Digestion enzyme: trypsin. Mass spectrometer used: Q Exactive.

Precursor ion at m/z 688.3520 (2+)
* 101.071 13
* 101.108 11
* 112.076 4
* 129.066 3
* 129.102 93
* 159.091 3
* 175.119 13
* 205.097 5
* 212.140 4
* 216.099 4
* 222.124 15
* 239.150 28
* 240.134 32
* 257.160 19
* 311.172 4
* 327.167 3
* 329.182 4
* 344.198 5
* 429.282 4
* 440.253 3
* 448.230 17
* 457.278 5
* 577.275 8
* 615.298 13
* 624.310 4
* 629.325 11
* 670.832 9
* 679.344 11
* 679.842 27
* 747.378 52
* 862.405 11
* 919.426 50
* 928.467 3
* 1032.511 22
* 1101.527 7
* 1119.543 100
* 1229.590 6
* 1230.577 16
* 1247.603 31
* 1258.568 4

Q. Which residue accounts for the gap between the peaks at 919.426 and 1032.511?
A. The two peaks differ by 113.085; this matches leucine or isoleucine (L/I), residue mass 113.084.

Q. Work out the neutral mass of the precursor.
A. 1374.689 Da, calculated as (m/z − 1.00728) × 2.

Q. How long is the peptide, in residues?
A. 12 residues.

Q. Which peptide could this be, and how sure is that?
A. KQSLGDGLESWR
Conf.: confident

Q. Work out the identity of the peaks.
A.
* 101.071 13 Q immonium
* 101.108 11 a1
* 112.076 4 n/a
* 129.066 3 n/a
* 129.102 93 n/a
* 159.091 3 W immonium
* 175.119 13 y1
* 205.097 5 n/a
* 212.140 4 n/a
* 216.099 4 internal QS
* 222.124 15 n/a
* 239.150 28 b2-H2O
* 240.134 32 b2-NH3
* 257.160 19 b2
* 311.172 4 internal QSL-H2O
* 327.167 3 b3-NH3
* 329.182 4 internal QSL
* 344.198 5 n/a
* 429.282 4 a4
* 440.253 3 b4-NH3
* 448.230 17 y3
* 457.278 5 b4
* 577.275 8 y4
* 615.298 13 y11-H2O²⁺
* 624.310 4 y11²⁺
* 629.325 11 b6
* 670.832 9 n/a
* 679.344 11 precursor-H2O²⁺
* 679.842 27 precursor-NH3²⁺
* 747.378 52 y6
* 862.405 11 y7
* 919.426 50 y8
* 928.467 3 b9
* 1032.511 22 y9
* 1101.527 7 y10-H2O
* 1119.543 100 y10
* 1229.590 6 y11-H2O
* 1230.577 16 y11-NH3
* 1247.603 31 y11
* 1258.568 4 n/a

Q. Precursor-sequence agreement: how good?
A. The deviation from the calculated m/z of 688.3519 is +0.2 ppm.